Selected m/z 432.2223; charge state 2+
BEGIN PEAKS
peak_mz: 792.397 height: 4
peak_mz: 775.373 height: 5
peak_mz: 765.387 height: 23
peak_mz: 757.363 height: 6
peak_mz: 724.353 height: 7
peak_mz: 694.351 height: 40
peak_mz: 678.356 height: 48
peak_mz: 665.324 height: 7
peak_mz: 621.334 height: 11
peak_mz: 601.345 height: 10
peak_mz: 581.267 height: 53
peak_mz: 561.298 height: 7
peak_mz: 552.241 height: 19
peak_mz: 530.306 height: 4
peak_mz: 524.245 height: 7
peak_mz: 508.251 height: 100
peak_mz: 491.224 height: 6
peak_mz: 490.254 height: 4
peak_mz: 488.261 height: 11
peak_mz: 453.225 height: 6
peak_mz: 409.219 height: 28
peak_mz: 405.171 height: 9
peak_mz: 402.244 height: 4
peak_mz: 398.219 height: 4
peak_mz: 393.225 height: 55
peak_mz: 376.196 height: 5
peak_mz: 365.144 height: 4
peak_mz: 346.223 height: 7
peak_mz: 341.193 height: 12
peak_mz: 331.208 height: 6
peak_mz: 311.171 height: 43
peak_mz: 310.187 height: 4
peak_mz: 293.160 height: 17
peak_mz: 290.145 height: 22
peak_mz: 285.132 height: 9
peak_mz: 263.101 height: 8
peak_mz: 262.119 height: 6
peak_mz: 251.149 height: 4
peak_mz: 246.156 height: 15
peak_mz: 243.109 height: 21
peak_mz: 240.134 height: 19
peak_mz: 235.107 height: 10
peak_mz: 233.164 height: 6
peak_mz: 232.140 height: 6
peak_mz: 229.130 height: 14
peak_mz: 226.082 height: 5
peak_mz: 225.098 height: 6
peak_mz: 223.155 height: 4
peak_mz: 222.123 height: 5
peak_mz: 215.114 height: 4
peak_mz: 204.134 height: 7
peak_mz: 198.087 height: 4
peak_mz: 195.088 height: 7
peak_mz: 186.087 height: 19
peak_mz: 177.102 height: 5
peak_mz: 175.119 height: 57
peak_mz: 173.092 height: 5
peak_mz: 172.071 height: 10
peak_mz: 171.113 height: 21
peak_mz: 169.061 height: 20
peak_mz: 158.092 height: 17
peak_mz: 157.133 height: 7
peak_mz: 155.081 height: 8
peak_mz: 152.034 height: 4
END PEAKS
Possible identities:
  ANGIDFAR, secure
Modifications: none; Formula: C37H58N12O12; Intensity explained: 52%; Bond coverage: 7 of 7; Precursor neutral mass: 862.430 Da
Annotation:
* 175.119 = y1+ +R
* 246.156 = y2+ +A
* 393.225 = y3+ +F
* 508.251 = y4+ +D
* 621.334 = y5+ +I
* 311.171 = y5++
* 678.356 = y6+ +G
* 792.397 = y7+ +N
* 186.087 = b2+ +AN
* 243.109 = b3+ +G
* 229.130 = y2-NH3+
* 376.196 = y3-NH3+
* 491.224 = y4-NH3+
* 775.373 = y7-NH3+
* 169.061 = b2-NH3+
* 225.098 = b3-H2O+
* 226.082 = b3-NH3+
* 158.092 = a2+
* 215.114 = a3+
* 172.071 = NG internal
* 235.107 = DF-CO internal
* 263.101 = DF internal
Another precursor seems to contribute: VAIGDYAR [z=2] - b2+ 171.113, y3+ 409.219, y4+ 524.245, y5+ 581.267, y6+ 694.351, y7+ 765.387

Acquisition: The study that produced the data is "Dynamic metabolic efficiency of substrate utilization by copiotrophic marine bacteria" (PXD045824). The study's record names Alteromonas macleodii and Ruegeria pomeroyi DSS-3. Conditions of this sample: strain: DSS-3; material: cells; medium: glucose + acetate. Digest: trypsin. These spectra were measured on Orbitrap Fusion.